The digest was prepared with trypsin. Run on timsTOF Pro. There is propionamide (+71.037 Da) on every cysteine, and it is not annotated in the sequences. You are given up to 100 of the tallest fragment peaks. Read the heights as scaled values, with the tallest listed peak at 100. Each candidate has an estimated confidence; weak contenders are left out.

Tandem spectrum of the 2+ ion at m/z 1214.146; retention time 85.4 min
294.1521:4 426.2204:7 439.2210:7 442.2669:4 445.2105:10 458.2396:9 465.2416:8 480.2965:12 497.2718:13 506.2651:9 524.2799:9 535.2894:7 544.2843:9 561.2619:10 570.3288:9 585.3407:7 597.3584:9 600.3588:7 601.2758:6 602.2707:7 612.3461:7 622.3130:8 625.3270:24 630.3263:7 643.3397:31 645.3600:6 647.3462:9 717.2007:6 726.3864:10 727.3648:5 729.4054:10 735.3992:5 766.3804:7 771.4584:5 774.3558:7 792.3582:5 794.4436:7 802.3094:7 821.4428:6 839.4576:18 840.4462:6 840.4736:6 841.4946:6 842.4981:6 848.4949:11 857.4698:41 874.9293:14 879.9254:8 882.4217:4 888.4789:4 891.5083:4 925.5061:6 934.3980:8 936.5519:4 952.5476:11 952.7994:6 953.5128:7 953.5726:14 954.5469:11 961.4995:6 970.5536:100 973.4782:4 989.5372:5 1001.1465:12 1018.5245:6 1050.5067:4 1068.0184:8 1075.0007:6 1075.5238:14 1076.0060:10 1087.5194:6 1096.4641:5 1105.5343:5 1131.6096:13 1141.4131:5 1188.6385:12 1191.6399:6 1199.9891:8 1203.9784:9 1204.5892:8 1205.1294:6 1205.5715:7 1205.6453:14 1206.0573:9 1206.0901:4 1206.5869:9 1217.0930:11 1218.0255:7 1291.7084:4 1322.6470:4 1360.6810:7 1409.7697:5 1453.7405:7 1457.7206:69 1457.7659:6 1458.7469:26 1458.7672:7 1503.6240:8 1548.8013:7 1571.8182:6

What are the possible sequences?
TGGVQTVTLIPGDGIGPEISAAVM(ox)K - 99%

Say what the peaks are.
294.1521: y2+, 535.2894: y5+, 622.3130: y6+, 625.3270: b7-H2O+, 643.3397: b7+, 726.3864: b8-H2O+, 727.3648: b8-NH3+, 735.3992: y7+, 839.4576: b9-H2O+, 840.4462: b9-NH3+, 857.4698: b9+, 952.5476: b10-H2O+, 953.5128: b10-NH3+, 961.4995: y9+, 970.5536: b10+, 1018.5245: y10+, 1131.6096: y11+, 1188.6385: y12+, 1205.1294: prec-H2O++, 1205.6453: prec-NH3++, 1360.6810: y14+, 1409.7697: b15+, 1457.7206: y15+

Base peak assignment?
Peak at m/z 970.5536, assigned b10+: the first 10 residues (TGGVQTVTLI), charge 1+.